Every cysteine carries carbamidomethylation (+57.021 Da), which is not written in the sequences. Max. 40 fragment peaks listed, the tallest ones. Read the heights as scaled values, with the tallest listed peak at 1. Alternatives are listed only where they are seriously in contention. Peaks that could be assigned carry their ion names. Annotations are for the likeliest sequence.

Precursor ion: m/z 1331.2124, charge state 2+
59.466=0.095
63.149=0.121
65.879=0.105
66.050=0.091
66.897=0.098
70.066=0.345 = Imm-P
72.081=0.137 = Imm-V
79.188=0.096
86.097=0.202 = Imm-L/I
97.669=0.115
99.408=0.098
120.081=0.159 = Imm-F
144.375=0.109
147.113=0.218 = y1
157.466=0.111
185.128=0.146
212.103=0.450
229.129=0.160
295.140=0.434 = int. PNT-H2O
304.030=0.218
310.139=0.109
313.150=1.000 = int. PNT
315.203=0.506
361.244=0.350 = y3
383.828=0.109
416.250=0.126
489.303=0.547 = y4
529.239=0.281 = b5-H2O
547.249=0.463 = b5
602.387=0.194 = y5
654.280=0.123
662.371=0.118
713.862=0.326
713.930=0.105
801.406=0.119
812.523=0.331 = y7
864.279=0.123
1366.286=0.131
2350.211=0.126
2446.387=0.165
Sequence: SFPNTPSLAYGESTVGAGLPIIQTLK
Est. probability: 60%
Observed mass: 2660.410 Da

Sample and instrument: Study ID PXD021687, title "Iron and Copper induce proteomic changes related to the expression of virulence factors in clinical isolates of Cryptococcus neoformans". The sample was obtained from Cryptococcus neoformans VNI. The sample: strain: clinical isolate 2807 (VNI); material: cytoplasmic protein extract of yeast cells; medium: minimal medium. Digestion of the proteins employed trypsin. MS/MS acquired on Q Exactive HF.